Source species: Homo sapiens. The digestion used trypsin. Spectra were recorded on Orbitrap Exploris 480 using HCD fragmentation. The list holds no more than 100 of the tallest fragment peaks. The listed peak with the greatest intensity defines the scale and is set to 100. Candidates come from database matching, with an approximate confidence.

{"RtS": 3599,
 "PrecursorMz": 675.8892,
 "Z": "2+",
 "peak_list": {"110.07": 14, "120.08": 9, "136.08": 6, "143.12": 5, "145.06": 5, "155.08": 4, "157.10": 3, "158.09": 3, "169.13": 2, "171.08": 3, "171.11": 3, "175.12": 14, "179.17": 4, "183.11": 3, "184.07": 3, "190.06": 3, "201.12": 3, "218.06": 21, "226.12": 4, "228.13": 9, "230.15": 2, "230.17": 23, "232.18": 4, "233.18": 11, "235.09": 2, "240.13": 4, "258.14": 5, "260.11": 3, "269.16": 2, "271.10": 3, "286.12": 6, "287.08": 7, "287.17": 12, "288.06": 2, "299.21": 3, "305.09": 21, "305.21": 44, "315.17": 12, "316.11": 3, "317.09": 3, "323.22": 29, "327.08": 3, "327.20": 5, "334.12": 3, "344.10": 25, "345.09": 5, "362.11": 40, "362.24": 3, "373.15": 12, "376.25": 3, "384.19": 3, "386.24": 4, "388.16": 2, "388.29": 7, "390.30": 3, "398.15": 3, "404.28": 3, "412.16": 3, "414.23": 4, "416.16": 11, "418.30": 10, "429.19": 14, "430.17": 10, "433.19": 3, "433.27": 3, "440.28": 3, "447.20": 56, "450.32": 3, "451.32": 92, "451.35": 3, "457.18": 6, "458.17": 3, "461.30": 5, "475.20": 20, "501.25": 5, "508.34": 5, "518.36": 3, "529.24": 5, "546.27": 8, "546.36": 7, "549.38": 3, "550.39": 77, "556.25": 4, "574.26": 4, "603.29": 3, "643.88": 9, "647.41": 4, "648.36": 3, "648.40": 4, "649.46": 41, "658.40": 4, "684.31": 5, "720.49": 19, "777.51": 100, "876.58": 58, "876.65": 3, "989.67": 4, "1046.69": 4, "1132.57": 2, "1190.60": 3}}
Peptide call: C(+57.02)GSGIVGAVVK(+304.21) [secure, 99%]
Elemental formula: C52[13C]7H104N14[15N]2O17S
Theoretical neutral mass: 1349.7662 Da
Error: -1.7 ppm
Matched intensity: 65%
Taxon: Homo sapiens
Residues the ladder does not order: C1-G2
Peak identities: y_1 = 451.32, y_2 = 550.39, y_3 = 649.46, y_4 = 720.49, y_5 = 777.51, y_6 = 876.58, y_7 = 989.67, y_8 = 1046.69, b_2 = 218.06, b_3 = 305.09, b_4 = 362.11, b_5 = 475.20, b_6 = 574.26, b_3-H2O = 287.08, b_4-H2O = 344.10, b_5-H2O = 457.18, b_6-H2O = 556.25, b_8-H2O = 684.31, a_2 = 190.06, a_4 = 334.12, a_5 = 447.20, a_6 = 546.27, internal GI-CO = 143.12, internal GS = 145.06, internal VG = 157.10, internal GI = 171.11, internal VGA = 228.13, internal SGI-H2O = 240.13, internal SGI = 258.14, internal GSGI = 315.17, internal GIVG = 327.20, cleaved tag = 305.21